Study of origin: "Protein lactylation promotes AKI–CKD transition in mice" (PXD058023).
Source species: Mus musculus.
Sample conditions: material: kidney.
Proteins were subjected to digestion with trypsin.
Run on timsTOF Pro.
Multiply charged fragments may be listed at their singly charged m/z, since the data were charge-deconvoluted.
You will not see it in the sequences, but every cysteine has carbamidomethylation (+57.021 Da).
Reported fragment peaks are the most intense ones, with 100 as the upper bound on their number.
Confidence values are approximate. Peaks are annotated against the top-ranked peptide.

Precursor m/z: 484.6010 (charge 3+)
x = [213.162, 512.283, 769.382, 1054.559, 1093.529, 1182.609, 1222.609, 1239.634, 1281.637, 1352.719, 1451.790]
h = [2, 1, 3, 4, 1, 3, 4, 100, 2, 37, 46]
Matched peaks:
* 512.283 = y4
* 769.382 = y6 +QE
* 1054.559 = y8 +AK(+86.04)
* 1182.609 = y9 +Q
* 1239.634 = y10 +G
* 1352.719 = y11 +L
* 213.162 = b2 +VL
* 1222.609 = y10-NH3
* 1451.790 = prec
Likeliest peptide: VLGQAK(+86.04)QEVEHK, probability 0.90
Molecular formula: C63H106N18O21
Calculated monoisotopic mass: 1450.7780 Da
Explained intensity: 98%
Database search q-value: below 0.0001
Species: Mus musculus
Measured neutral mass: 1450.781 Da